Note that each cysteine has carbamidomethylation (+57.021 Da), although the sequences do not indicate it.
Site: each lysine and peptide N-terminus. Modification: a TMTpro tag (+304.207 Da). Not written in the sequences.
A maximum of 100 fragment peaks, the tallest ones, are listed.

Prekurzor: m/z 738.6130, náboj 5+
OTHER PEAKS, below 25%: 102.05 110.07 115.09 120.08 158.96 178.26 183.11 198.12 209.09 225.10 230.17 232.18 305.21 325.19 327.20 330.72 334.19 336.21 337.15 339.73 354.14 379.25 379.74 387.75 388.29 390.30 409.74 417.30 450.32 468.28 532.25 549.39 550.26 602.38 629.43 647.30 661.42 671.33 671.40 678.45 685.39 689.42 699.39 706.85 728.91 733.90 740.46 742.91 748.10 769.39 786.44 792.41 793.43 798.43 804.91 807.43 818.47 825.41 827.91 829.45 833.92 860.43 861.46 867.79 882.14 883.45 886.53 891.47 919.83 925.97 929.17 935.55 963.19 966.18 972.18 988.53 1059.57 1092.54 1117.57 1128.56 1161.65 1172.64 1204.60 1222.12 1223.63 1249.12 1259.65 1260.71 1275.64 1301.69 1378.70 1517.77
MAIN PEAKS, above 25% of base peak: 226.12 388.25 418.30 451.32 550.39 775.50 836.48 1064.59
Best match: LPSSFVEPVHSEPVKDEDALEPQVK
Match confidence: 99%
Runners-up: none found
Bonds covered: 21 of 24
Order not fixed by the main ion series: P2-S3, P13-K15
Ions assigned: y1 = 451.32, y2 = 550.39, y4++ = 388.25, b1 = 418.30, int(PQ) = 226.12, y4 = 775.50, b7 = 1064.59, b5 = 836.48, b18+++ = 867.79, b19+++ = 891.47, b4 = 689.42, immonium H = 110.07, immonium F = 120.08, y4-NH3++ = 379.74, y3 = 678.45, b12++ = 807.43, y3-NH3 = 661.42, b9 = 1260.71, b6 = 935.55, b4-H2O = 671.40, cleaved tag = 305.21, int(PQ-CO) = 198.12, int(PVKDED) = 988.53, b21+++ = 972.18, a1 = 390.30, b10++ = 699.39, b11++ = 742.91, b12-H2O++ = 798.43, b16+++ = 786.44, int(PQV) = 325.19, int(PVHSE) = 550.26, b3 = 602.38, b20+++ = 929.17, immonium E = 102.05, b15+++ = 748.10, y3++ = 339.73, b11-H2O++ = 733.90, int(KDED) = 792.41, int(HS) = 225.10, int(PVH) = 334.19, b17+++ = 829.45, b5-H2O = 818.47, int(PSSFVE) = 647.30, int(PVK) = 629.43, y5-H2O = 886.53, b8 = 1161.65, int(HSE) = 354.14

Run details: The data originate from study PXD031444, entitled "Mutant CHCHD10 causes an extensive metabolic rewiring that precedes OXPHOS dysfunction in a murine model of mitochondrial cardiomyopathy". The origin of the sample is Mus musculus. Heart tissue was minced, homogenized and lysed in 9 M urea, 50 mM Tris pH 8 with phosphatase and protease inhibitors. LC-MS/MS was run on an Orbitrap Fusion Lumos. Conditions of this sample: material: heart. Digestion of the proteins employed trypsin. The peptide ions were fragmented by HCD; the mass spectrometer was Orbitrap Fusion Lumos.